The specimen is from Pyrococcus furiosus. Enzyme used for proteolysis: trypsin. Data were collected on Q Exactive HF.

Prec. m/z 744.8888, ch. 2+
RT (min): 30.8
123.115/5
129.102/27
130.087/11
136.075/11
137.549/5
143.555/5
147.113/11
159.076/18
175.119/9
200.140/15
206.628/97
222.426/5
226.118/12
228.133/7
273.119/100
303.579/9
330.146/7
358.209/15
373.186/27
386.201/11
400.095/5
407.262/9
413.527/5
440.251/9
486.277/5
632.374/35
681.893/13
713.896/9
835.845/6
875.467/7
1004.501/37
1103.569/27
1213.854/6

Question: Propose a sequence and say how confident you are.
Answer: TGNIVEENPQFIK
Confidence: 0.99

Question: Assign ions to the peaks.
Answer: 129.102 = y1-H2O; 130.087 = y1-NH3; 147.113 = y1; 159.076 = b2; 200.140 = NI-CO internal; 226.118 = PQ internal; 228.133 = NI internal; 273.119 = b3; 358.209 = a4; 373.186 = PQF internal; 386.201 = b4; 407.262 = y3; 632.374 = y5; 875.467 = y7; 1004.501 = y8; 1103.569 = y9

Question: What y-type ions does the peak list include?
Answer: y1, y3, y5, y7, y8 and y9.

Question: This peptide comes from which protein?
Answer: Elongation factor 1-alpha (tuf, Q8U152), residues 366 to 378; number of other genes with the same peptide: 1.

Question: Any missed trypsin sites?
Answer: Zero missed sites.